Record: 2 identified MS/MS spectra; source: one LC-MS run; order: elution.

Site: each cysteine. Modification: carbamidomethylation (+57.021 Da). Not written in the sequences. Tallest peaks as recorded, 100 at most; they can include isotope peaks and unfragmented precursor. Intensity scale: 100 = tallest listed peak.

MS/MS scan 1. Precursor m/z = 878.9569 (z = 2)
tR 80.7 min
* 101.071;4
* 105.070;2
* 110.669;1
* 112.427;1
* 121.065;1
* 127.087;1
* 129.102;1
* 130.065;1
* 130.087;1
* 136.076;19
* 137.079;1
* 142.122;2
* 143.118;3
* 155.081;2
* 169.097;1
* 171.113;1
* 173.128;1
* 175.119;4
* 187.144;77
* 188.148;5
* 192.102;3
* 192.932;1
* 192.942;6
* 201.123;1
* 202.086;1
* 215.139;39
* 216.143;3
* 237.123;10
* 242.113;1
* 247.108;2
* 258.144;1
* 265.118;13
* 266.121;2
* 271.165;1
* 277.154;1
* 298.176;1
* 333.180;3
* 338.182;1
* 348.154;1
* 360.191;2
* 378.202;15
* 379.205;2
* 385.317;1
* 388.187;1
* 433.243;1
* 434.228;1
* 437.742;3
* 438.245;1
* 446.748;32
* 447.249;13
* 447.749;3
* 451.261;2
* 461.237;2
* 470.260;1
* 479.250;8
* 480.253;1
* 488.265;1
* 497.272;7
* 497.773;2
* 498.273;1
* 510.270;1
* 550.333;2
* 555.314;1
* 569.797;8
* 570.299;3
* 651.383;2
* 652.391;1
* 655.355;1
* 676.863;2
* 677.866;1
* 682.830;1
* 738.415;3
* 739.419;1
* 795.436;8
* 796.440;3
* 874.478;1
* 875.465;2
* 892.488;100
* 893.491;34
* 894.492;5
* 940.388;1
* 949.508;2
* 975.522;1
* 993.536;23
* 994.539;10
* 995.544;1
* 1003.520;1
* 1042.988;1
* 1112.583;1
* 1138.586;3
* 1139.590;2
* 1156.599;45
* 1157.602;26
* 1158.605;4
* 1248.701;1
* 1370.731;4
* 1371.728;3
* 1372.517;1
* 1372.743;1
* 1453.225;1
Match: (+42.01)-TDKTIYTPGSTVLYR (0.99)
Ion assignments: 127.087 -> PG-CO internal, 136.076 -> Y immonium, 137.079 -> Y immonium 13C, 155.081 -> PG internal, 173.128 -> TV-CO internal, 175.119 -> y1, 187.144 -> TI-CO internal, 188.148 -> TI-CO internal 13C, 201.123 -> TV internal, 215.139 -> TI internal, 216.143 -> TI internal 13C, 237.123 -> YT-CO internal, 242.113 -> PGS internal, 247.108 -> YT-H2O internal, 265.118 -> YT internal, 266.121 -> YT internal 13C, 277.154 -> IY internal, 338.182 -> y2, 360.191 -> TIY-H2O internal, 378.202 -> TIY internal, 379.205 -> TIY internal 13C, 437.742 -> y8-H2O++, 438.245 -> y8-H2O++ 13C, 446.748 -> y8++, 447.249 -> y8++ 13C, 447.749 -> y8++ 13C2, 451.261 -> y3, 479.250 -> TIYT internal, 480.253 -> TIYT internal 13C, 488.265 -> y9-H2O++, 497.272 -> y9++, 497.773 -> y9++ 13C, 498.273 -> y9++ 13C2, 550.333 -> y4, 555.314 -> PGSTVL internal, 569.797 -> y10-H2O++, 570.299 -> y10-H2O++ 13C, 651.383 -> y5, 652.391 -> y5 13C, 676.863 -> y12-H2O++, 738.415 -> y6, 739.419 -> y6 13C, 795.436 -> y7, 796.440 -> y7 13C, 874.478 -> y8-H2O, 875.465 -> y8-NH3, 892.488 -> y8, 893.491 -> y8 13C, 894.492 -> y8 13C2, 975.522 -> y9-H2O, 993.536 -> y9, 994.539 -> y9 13C, 995.544 -> y9 13C2, 1138.586 -> y10-H2O, 1139.590 -> y10-H2O 13C, 1156.599 -> y10, 1157.602 -> y10 13C, 1158.605 -> y10 13C2, 1370.731 -> y12, 1371.728 -> y12 13C, 1372.743 -> y12 13C2

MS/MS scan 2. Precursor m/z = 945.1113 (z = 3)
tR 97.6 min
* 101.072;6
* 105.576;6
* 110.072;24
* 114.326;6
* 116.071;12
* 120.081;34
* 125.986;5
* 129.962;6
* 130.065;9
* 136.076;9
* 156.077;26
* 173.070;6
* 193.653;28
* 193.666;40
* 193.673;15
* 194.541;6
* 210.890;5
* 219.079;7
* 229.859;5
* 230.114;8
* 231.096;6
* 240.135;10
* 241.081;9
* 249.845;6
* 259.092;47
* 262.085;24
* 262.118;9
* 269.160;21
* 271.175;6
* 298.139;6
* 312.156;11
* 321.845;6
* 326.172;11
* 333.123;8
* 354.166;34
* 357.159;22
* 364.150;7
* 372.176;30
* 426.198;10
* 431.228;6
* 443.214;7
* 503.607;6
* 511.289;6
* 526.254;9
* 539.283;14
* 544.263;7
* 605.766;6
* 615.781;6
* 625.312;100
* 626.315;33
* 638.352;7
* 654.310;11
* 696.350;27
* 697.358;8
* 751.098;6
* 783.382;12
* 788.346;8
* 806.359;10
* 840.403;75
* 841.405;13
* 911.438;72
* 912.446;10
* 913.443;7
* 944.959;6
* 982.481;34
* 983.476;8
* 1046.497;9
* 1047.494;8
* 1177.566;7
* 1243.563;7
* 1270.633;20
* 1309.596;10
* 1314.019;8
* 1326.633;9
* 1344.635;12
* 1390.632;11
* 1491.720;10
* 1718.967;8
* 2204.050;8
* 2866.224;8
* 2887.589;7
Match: EELATFDPVDNIVFNM(+15.99)AAGSAPMQLH (0.99)
Ion assignments: 101.072 -> Q immonium, 110.072 -> H immonium, 120.081 -> F immonium, 156.077 -> y1, 219.079 -> M(+15.99)A internal, 231.096 -> a2, 241.081 -> b2-H2O, 259.092 -> b2, 262.085 -> NM(+15.99) internal, 262.118 -> FN internal, 269.160 -> y2, 312.156 -> DPV internal, 333.123 -> NM(+15.99)A internal, 354.166 -> b3-H2O, 357.159 -> PMQ internal, 364.150 -> TFD internal, 372.176 -> b3, 426.198 -> PVDN internal, 443.214 -> b4, 526.254 -> b5-H2O, 539.283 -> PVDNI internal, 544.263 -> b5, 625.312 -> y5, 626.315 -> y5 13C, 638.352 -> PVDNIV internal, 696.350 -> y6, 697.358 -> y6 13C, 783.382 -> y7, 788.346 -> b7-H2O, 806.359 -> b7, 840.403 -> y8, 841.405 -> y8 13C, 911.438 -> y9, 912.446 -> y9 13C, 913.443 -> y9 13C2, 982.481 -> y10, 983.476 -> y10 13C, 1243.563 -> y12, 1326.633 -> b12-H2O, 1344.635 -> b12, 1390.632 -> y13

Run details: Species of origin: Homo sapiens. Sample conditions: extract: depleted plasma, basic reversed-phase peptide fraction; fraction: 2. Precursors were fragmented using HCD.